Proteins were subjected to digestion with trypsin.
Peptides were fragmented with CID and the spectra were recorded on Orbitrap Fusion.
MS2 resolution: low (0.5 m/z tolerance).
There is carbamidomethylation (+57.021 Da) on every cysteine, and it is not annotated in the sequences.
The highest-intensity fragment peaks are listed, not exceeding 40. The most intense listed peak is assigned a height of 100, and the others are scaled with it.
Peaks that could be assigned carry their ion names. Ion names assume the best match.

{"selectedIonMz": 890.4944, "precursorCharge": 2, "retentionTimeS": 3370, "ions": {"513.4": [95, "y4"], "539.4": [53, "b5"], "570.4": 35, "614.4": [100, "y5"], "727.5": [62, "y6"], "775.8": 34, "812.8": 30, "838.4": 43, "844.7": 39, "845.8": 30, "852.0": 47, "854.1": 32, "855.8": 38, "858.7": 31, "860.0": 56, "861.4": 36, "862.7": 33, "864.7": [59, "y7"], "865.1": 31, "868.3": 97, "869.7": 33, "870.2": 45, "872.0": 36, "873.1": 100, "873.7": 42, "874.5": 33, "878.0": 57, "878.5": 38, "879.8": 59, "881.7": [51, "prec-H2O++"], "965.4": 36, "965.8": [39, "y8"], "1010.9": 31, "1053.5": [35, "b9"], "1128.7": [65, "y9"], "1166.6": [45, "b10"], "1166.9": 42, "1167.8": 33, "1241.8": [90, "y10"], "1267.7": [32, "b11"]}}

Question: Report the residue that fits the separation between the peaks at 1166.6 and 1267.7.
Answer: The residue matching the gap of 101.1 is threonine (T), residue mass 101.0.

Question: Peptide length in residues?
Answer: Number of residues: 15.

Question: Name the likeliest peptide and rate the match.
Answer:
1. [-17.0265]-QALKDLYTHLTPIQR | 99%

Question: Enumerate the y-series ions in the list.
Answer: y4, y5, y6, y7, y8, y9 and y10.

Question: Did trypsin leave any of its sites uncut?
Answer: Total missed: 1 (after K4).

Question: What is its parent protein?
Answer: Acetyl-coenzyme A carboxylase carboxyl transferase subunit alpha, chloroplastic (CAC3, Q9LD43), residues 138 to 152; number of other genes with the same peptide: 1.

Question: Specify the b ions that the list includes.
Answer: b5, b9, b10 and b11.